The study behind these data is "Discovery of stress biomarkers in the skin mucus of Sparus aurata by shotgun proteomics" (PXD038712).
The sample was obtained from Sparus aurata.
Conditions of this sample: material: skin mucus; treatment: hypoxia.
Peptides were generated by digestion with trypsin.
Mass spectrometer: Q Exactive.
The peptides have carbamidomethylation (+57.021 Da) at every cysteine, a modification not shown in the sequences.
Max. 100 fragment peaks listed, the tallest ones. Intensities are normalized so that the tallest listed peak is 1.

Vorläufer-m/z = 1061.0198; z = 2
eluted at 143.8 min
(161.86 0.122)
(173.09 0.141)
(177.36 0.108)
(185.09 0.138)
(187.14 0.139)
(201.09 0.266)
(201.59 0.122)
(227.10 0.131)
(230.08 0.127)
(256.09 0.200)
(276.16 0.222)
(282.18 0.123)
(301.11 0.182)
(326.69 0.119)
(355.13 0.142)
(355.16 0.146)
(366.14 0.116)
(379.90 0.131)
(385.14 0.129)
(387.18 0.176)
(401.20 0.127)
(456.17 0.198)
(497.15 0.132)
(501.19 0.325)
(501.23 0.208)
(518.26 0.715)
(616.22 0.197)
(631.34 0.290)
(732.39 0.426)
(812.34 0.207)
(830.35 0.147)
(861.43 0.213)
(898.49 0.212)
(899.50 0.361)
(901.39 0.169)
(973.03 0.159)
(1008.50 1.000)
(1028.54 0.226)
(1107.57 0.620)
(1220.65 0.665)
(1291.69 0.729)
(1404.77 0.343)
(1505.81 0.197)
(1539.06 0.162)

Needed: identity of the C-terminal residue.
It is lysine (K).

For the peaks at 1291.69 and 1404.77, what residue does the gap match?
The residue matching the gap of 113.08 is leucine or isoleucine (L/I), residue mass 113.08.

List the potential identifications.
AEDNADTLALVFETLNQEK, confident, 99%

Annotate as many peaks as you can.
m/z 276.16: y2
m/z 518.26: y4
m/z 631.34: y5
m/z 732.39: y6
m/z 861.43: y7
m/z 1008.50: y8
m/z 1107.57: y9
m/z 1220.65: y10
m/z 1291.69: y11
m/z 1404.77: y12
m/z 1505.81: y13
m/z 201.09: b2
m/z 501.19: b5
m/z 616.22: b6
m/z 830.35: b8
m/z 901.39: b9
m/z 387.18: y3-NH3
m/z 501.23: y4-NH3
m/z 812.34: b8-H2O
m/z 173.09: a2
m/z 230.08: int(DN)
m/z 301.11: int(DNA)
m/z 401.20: int(ADTL)

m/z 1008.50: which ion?
You are looking at y8 at m/z 1008.50, which corresponds to the last 8 residues (FETLNQEK), charge 1+.

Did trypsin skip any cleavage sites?
No missed cleavages.

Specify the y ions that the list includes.
y2, y4, y5, y6, y7, y8, y9, y10, y11, y12 and y13.

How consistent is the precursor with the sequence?
Calc. m/z 1061.0209, error -1.1 ppm.